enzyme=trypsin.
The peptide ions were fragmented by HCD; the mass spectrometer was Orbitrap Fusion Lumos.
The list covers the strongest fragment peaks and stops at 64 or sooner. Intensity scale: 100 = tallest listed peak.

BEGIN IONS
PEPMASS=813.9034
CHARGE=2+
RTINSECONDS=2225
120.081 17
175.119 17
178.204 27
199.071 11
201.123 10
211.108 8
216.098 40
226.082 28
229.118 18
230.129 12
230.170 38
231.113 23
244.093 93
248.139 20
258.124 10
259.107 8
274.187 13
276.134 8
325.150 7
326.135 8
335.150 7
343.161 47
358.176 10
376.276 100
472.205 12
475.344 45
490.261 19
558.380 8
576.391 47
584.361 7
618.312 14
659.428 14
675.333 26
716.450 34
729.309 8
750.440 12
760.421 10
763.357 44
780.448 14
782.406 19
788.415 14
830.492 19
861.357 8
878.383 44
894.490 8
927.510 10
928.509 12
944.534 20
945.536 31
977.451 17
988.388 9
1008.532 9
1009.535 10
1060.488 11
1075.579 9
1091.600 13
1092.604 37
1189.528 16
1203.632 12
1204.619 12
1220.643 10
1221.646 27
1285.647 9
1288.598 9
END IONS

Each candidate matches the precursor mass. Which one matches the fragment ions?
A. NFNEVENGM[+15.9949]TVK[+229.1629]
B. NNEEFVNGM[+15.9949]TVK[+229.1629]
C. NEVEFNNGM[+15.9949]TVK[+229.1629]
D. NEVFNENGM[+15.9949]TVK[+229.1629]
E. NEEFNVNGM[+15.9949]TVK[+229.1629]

C

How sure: 0.99
What each peak is: 376.276 is y(1) | 244.093 is b(2) | 576.391 is y(3) | 343.161 is b(3) | 475.344 is y(2) | 216.098 is a(2) | 230.170 is cleaved tag | 716.450 is y(5)-CH4SO | 226.082 is b(2)-H2O | 944.534 is y(7)-CH4SO | 830.492 is y(6)-CH4SO | 120.081 is imm F | 780.448 is y(5) | 659.428 is y(4)-CH4SO | 1091.600 is y(8)-CH4SO | 472.205 is b(4) | 1009.535 is y(7)+i | 1220.643 is y(9)-CH4SO | 1008.532 is y(7) | 326.135 is b(3)-NH3 | 558.380 is y(3)-H2O | 894.490 is y(6) | 325.150 is b(3)-H2O